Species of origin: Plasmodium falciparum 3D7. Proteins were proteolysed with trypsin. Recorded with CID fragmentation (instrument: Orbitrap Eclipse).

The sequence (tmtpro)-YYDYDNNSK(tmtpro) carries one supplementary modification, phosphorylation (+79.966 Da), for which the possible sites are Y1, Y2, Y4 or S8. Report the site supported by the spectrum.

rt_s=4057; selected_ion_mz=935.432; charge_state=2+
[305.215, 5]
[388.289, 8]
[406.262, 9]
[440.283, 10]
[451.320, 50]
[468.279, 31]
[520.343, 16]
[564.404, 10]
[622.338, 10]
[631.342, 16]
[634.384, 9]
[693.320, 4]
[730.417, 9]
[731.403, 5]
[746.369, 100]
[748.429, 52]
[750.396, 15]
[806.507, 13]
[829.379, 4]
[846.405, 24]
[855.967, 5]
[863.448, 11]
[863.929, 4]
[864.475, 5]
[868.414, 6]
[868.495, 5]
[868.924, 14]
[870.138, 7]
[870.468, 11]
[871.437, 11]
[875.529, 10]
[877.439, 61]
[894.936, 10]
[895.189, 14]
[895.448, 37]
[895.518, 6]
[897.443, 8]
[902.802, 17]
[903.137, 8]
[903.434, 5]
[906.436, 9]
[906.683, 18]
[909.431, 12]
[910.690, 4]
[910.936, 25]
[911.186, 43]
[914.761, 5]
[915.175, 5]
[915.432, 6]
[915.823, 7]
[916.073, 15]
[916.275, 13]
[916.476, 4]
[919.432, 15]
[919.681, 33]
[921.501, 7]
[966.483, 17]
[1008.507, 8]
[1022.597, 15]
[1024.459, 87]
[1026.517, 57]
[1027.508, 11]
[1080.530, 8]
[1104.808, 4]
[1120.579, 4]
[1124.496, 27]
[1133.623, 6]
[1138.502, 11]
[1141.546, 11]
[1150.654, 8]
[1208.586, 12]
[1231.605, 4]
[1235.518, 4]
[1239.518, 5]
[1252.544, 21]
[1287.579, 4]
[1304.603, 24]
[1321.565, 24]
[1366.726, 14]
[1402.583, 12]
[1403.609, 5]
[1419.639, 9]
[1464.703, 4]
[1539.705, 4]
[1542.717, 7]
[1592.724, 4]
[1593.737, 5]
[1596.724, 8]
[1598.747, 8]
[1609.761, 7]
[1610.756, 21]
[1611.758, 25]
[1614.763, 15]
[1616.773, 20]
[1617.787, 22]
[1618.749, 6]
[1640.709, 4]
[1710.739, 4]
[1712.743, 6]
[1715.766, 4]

The modification must be on S8, not on Y4, to fit y4+ at 846.405, b5+ at 1024.459 and b7+ at 1252.544. Modification at S8 explains b3+ at 746.369, b5+ at 1024.459 and y6+ at 1124.496; modification at Y2 does not. When tested against b1+ at 468.279, b3+ at 746.369 and b5+ at 1024.459, the placement at S8 holds and the placement at Y1 does not. The location is S8: (tmtpro)-YYDYDNNS(ph)K(tmtpro).

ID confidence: secure
Fragment assignments: 305.22 whole tag, 440.28 a1+, 451.32 y1+, 468.28 b1+, 520.34 y2-H3PO4+, 631.34 b2+, 634.38 y3-H3PO4+, 746.37 b3+, 748.43 y4-H3PO4+, 829.38 y4-NH3+, 846.41 y4+, 863.45 y5-H3PO4+, 909.43 b4+, 1024.46 b5+, 1026.52 y6-H3PO4+, 1124.50 y6+, 1138.50 b6+, 1141.55 y7-H3PO4+, 1235.52 b7-NH3+, 1239.52 y7+, 1252.54 b7+, 1304.60 y8-H3PO4+, 1321.57 b8-H3PO4+, 1402.58 y8+